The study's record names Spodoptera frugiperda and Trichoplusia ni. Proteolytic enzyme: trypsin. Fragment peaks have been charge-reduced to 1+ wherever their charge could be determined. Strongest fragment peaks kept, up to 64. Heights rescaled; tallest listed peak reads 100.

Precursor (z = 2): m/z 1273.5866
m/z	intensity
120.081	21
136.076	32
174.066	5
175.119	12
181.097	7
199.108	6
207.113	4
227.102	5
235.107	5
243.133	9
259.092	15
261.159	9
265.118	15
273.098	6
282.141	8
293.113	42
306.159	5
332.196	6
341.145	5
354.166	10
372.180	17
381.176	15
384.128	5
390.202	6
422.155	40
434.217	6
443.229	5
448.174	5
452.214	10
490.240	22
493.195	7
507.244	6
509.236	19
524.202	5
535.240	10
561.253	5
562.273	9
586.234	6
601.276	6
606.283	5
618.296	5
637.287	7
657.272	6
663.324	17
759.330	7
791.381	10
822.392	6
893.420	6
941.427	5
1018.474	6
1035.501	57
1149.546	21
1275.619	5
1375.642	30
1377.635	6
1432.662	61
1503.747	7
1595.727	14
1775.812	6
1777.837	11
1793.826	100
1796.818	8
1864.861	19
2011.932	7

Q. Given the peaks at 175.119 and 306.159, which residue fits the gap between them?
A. They sit 131.040 apart, and that matches methionine (M) (residue mass 131.040).

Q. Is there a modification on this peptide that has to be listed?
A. None.

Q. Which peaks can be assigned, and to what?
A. y1 +R at 175.12; y2 +M at 306.16; y3 +Q at 434.22; y4 +Q at 562.27; y5 +T at 663.32; y6 +Q at 791.38; y8 +PF at 1035.50; y9 +N at 1149.55; y11 +PE at 1375.64; y12 +G at 1432.66; y13 +Y at 1595.73; y15 +PT at 1793.83; y16 +A at 1864.86; y17 +F at 2011.93; b2 +YE at 293.11; b3 +E at 422.16; b4 +L at 535.24; y8-NH3 at 1018.47; y15-H2O at 1775.81; a2 at 265.12; a4 at 507.24; int PT-H2O at 181.10; int PT at 199.11; int PE at 227.10; int EL at 243.13; int EE at 259.09; int LF at 261.16; int LFA at 332.20; int PEN at 341.15; int ELF at 390.20; imm F at 120.08; imm Y at 136.08

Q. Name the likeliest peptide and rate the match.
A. YEELFAPTYGPENPFQTQQMR (99%)

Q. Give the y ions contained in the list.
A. y1, y2, y3, y4, y5, y6, y8, y9, y11, y12, y13, y15, y16 and y17.

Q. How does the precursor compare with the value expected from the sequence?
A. +0.1 ppm, based on a calculated m/z of 1273.5865.

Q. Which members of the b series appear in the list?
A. b2, b3 and b4.

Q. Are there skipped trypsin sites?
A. Count: 0.